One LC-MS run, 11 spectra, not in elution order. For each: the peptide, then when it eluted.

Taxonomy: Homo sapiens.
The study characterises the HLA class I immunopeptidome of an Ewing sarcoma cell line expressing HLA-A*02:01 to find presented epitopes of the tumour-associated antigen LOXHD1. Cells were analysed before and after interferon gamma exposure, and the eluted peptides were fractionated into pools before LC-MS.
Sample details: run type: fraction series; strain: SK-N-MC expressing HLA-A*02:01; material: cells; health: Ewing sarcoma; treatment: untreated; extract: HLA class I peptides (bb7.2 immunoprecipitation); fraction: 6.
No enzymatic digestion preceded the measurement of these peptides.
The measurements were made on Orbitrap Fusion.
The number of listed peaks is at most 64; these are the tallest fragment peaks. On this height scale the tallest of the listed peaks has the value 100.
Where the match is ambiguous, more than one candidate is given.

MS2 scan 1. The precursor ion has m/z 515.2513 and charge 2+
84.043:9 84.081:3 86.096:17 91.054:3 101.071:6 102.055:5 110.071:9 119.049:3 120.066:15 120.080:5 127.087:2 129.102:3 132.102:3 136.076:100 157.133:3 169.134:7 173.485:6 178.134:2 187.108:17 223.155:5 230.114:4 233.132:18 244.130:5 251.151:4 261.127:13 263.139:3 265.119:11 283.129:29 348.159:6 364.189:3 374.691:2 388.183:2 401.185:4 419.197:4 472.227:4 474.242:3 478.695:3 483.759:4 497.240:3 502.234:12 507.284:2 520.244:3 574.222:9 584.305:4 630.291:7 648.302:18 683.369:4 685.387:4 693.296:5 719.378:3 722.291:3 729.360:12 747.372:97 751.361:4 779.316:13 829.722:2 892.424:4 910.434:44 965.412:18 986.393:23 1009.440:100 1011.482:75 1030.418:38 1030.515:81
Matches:
1. M(+15.99)LSATQVYT (99%)
Annotation:
immonium Q-NH3: 84.04
immonium L/I: 86.10
immonium Q: 101.07
y1-H2O: 102.06
y1: 120.07
immonium Y: 136.08
internal TQ: 230.11
a2: 233.13
b2: 261.13
internal VY: 263.14
y2-H2O: 265.12
y2: 283.13
b3: 348.16
y3-H2O: 364.19
internal SATQ: 388.18
b4-H2O: 401.19
b4: 419.20
b5-H2O: 502.23
b5: 520.24
b6-CH4SO: 584.31
b6-H2O: 630.29
b6: 648.30
b7-CH4SO: 683.37
a7: 719.38
b7-H2O: 729.36
b7: 747.37
y7-H2O: 751.36
b8-H2O: 892.42
b8: 910.43
Retention time: 51.4 min

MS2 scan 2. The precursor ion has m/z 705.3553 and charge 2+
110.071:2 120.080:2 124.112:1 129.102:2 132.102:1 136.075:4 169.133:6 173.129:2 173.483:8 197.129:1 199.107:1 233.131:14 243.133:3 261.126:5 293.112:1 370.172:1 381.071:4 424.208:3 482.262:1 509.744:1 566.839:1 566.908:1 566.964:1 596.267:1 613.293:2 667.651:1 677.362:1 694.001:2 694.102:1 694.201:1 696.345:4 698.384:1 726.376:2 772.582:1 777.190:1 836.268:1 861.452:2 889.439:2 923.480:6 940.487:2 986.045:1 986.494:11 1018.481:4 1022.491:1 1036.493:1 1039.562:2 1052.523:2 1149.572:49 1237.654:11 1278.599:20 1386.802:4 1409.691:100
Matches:
1. M(+15.99)LPETREIYEL (99%)
Annotation:
y1: 132.10
immonium Y: 136.08
b2-CH4SO: 197.13
a2: 233.13
y2-H2O: 243.13
b2: 261.13
y3: 424.21
internal PETRE: 613.29
prec-H2O^2: 696.35
internal PETREI: 726.38
y7: 923.48
b8: 986.49
y8: 1052.52
b10: 1278.60
prec: 1409.69
Retention time: 69.7 min

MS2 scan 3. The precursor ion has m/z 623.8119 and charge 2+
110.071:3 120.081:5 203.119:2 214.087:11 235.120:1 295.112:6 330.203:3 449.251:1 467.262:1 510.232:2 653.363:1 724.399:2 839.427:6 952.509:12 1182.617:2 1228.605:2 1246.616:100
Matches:
1. FM(+15.99)IDASVHPTL (99%)
Annotation:
immonium H: 110.07
immonium F: 120.08
b2: 295.11
y3: 330.20
y4-H2O: 449.25
y4: 467.26
y6: 653.36
y7: 724.40
y8: 839.43
y9: 952.51
prec: 1246.62
Retention time: 70.7 min

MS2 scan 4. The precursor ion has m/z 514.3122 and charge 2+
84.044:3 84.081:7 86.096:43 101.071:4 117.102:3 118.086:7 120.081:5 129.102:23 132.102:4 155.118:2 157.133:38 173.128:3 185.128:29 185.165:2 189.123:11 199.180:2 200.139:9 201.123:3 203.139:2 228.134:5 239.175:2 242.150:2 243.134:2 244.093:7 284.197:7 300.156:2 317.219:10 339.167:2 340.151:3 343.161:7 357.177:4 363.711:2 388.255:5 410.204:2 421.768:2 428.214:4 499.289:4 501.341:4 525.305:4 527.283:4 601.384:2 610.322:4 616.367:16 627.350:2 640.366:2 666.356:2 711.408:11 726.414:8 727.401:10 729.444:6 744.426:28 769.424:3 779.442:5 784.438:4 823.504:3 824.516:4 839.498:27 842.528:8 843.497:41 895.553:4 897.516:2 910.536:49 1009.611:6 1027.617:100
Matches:
1. ALVQDLAKAV (99%)
Annotation:
immonium Q-NH3: 84.04
immonium K-NH3: 84.08
immonium L/I: 86.10
immonium Q: 101.07
y1: 118.09
a2: 157.13
b2: 185.13
y2: 189.12
internal AK: 200.14
internal VQ: 228.13
internal QD: 244.09
b3: 284.20
internal DLA: 300.16
y3: 317.22
internal VQD: 343.16
internal QDL: 357.18
y7-H2O^2: 363.71
y4: 388.26
internal QDLA: 428.21
a5: 499.29
y5: 501.34
b5: 527.28
y6: 616.37
b6: 640.37
b7: 711.41
y7-H2O: 726.41
y7-NH3: 727.40
y7: 744.43
b8: 839.50
y8: 843.50
b9: 910.54
prec: 1027.62
Retention time: 71.6 min

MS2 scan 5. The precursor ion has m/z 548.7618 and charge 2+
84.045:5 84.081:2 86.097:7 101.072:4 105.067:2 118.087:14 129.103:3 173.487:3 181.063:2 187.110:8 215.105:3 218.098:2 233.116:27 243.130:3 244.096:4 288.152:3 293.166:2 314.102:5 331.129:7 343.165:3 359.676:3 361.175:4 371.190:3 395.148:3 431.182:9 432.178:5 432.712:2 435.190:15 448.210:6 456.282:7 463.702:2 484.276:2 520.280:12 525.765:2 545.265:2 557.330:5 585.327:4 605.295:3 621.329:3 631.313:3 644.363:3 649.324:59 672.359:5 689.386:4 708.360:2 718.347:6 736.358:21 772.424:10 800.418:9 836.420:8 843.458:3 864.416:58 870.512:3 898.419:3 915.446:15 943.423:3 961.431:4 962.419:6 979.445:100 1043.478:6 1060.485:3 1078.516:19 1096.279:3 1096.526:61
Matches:
1. RMM(+15.99)ITSQDV (95%)
Annotation:
immonium Q-NH3: 84.05
immonium L/I: 86.10
immonium Q: 101.07
y1: 118.09
y2-H2O: 215.11
y2: 233.12
internal QD: 244.10
b2: 288.15
internal SQD: 331.13
y3-H2O: 343.17
b6-H2O^2: 359.68
y3: 361.18
b3-CH4SO: 371.19
y4-NH3: 431.18
internal TSQD: 432.18
b7^2: 432.71
b3: 435.19
y4: 448.21
b4-CH4SO: 484.28
b5-CH4SO: 585.33
a5: 621.33
b5-H2O: 631.31
b5: 649.32
b6-CH4SO: 672.36
a6: 708.36
b6-H2O: 718.35
b6: 736.36
b7-CH4SO: 800.42
a7: 836.42
b7: 864.42
b8-CH4SO: 915.45
b8-H2O: 961.43
b8-NH3: 962.42
b8: 979.45
prec: 1096.53
Retention time: 40.9 min

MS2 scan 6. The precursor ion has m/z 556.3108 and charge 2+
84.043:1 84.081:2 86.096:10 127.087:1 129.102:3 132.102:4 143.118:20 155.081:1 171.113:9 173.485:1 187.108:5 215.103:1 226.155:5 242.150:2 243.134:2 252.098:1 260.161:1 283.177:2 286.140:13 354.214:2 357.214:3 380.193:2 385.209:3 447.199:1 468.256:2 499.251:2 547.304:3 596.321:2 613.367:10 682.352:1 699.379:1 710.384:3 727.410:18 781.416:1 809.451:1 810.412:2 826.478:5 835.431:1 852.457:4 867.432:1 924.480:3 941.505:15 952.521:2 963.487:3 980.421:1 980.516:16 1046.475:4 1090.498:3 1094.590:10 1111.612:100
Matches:
1. GIDVNGPKAQL (99%)
Annotation:
immonium Q-NH3: 84.04
immonium K-NH3: 84.08
immonium L/I: 86.10
internal GP-CO: 127.09
y1: 132.10
a2: 143.12
internal GP: 155.08
b2: 171.11
internal DV-CO: 187.11
internal DV: 215.10
internal PK: 226.16
y2-H2O: 242.15
y2-NH3: 243.13
y2: 260.16
internal GPK: 283.18
b3: 286.14
internal GPKA: 354.21
a4: 357.21
b4: 385.21
b5: 499.25
prec-H2O^2: 547.30
y6: 613.37
y7-NH3: 710.38
y7: 727.41
b8: 781.42
y8-NH3: 809.45
y8: 826.48
b9-NH3: 835.43
b9: 852.46
y9-NH3: 924.48
y9: 941.51
a10: 952.52
b10-NH3: 963.49
b10: 980.52
prec: 1111.61
Retention time: 48.8 min

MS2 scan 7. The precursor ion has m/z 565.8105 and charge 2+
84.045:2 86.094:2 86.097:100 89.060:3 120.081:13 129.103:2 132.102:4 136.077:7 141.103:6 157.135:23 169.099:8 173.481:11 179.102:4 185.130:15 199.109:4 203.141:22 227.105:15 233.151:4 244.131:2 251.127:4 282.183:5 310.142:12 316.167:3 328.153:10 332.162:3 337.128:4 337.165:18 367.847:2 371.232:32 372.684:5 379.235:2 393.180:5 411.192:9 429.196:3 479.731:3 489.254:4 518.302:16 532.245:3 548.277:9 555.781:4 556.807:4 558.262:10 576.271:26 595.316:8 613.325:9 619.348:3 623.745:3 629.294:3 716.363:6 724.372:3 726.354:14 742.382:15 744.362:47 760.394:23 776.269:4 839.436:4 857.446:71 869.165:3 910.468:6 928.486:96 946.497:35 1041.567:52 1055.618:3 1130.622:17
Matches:
1. ALPETTFPALA (99%)
Annotation:
immonium E-H2O: 84.05
immonium L/I: 86.10
immonium F: 120.08
internal PA-CO: 141.10
a2: 157.14
internal PA: 169.10
b2: 185.13
internal PE-CO: 199.11
y2: 203.14
internal PE: 227.11
b3: 282.18
internal PET-H2O: 310.14
internal FPA: 316.17
internal PET: 328.15
y4: 371.23
y5: 518.30
prec-H2O^2: 556.81
internal PETTF: 576.27
b6-H2O: 595.32
b6: 613.33
y6: 619.35
b7-H2O: 742.38
b7: 760.39
b8-H2O: 839.44
b8: 857.45
b9-H2O: 910.47
b9: 928.49
y9: 946.50
b10: 1041.57
prec: 1130.62
Retention time: 89.4 min

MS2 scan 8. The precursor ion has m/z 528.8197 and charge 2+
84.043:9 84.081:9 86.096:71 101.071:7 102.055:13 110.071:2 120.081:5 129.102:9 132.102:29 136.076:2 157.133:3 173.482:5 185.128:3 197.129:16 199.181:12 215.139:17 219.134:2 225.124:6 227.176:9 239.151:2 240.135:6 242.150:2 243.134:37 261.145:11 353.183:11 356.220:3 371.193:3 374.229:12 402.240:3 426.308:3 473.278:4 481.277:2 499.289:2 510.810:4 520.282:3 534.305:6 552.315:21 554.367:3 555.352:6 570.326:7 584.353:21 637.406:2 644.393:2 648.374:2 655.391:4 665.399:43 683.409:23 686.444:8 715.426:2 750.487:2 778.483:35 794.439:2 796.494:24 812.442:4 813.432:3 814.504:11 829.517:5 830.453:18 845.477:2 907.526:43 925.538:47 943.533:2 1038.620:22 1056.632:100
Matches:
1. ELQKAILEL (99%)
Annotation:
immonium E-H2O: 84.04
immonium K-NH3: 84.08
immonium L/I: 86.10
immonium Q: 101.07
a1: 102.06
y1: 132.10
internal AI-CO: 157.13
internal AI: 185.13
internal IL-CO: 199.18
a2: 215.14
b2-H2O: 225.12
internal IL: 227.18
internal LQ: 242.15
b2: 243.13
y2: 261.15
b3-H2O: 353.18
y3-H2O: 356.22
b3: 371.19
y3: 374.23
internal KAIL: 426.31
b4-H2O: 481.28
b4: 499.29
b5-H2O: 552.32
b5: 570.33
b6-H2O: 665.40
b6: 683.41
y6: 686.44
b7-H2O: 778.48
b7: 796.49
y7: 814.50
b8-H2O: 907.53
b8: 925.54
prec: 1056.63
Retention time: 72.9 min

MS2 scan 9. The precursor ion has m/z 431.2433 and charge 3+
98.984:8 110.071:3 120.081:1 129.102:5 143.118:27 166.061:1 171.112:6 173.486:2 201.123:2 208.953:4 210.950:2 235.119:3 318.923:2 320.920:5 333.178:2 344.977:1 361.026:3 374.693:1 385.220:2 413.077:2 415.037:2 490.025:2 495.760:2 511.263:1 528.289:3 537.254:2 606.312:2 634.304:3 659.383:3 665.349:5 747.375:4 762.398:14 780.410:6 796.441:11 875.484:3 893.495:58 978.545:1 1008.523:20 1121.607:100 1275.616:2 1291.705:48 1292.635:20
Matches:
1. GIIDPHRNEKL (99%)
Annotation:
immonium H: 110.07
a2: 143.12
b2: 171.11
internal PH: 235.12
y8-H2O^2: 495.76
internal RNEK: 528.29
internal HRNE: 537.25
internal PHRNE: 634.30
y5: 659.38
internal PHRNEK: 762.40
y6: 796.44
y7-H2O: 875.48
y7: 893.50
y8: 1008.52
y9: 1121.61
prec: 1291.71
Retention time: 35.5 min

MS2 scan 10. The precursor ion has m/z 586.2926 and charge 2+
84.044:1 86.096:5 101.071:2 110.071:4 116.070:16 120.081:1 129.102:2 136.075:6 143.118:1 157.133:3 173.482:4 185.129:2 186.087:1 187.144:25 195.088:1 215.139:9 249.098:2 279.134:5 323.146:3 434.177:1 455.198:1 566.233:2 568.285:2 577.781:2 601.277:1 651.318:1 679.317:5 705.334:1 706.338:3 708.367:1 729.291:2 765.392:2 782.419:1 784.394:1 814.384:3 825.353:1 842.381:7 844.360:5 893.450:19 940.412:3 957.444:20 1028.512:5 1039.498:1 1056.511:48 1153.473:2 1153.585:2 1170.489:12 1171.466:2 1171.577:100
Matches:
1. TLLDQHGQYP (99%)
Annotation:
immonium Q-NH3: 84.04
immonium L/I: 86.10
immonium Q: 101.07
immonium H: 110.07
y1: 116.07
immonium Y: 136.08
internal GQ: 186.09
a2: 187.14
internal HG: 195.09
b2: 215.14
y2: 279.13
internal QHG: 323.15
prec-NH3^2: 577.78
y5: 601.28
b6: 708.37
b7: 765.39
y7: 844.36
b8: 893.45
y8-NH3: 940.41
y8: 957.44
a9: 1028.51
b9-NH3: 1039.50
b9: 1056.51
prec: 1171.58
Retention time: 52.0 min

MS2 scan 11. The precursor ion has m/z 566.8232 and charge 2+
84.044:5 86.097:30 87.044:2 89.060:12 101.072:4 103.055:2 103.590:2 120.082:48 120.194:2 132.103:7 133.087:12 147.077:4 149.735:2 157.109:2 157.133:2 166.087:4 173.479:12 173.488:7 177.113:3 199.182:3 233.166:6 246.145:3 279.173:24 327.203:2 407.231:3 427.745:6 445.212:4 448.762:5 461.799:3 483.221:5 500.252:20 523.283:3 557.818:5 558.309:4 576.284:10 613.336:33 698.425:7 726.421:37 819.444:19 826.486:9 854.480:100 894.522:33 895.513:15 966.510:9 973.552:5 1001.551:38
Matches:
1. RVEDLLQFI (99%)
Annotation:
immonium E-H2O: 84.04
immonium L/I: 86.10
immonium Q: 101.07
immonium F: 120.08
y1: 132.10
y2: 279.17
y3: 407.23
b7^2: 427.75
b4-NH3: 483.22
b4: 500.25
prec-H2O^2: 557.82
prec-NH3^2: 558.31
b5: 613.34
a6: 698.43
b6: 726.42
a7: 826.49
b7: 854.48
a8: 973.55
b8: 1001.55
Retention time: 100.7 min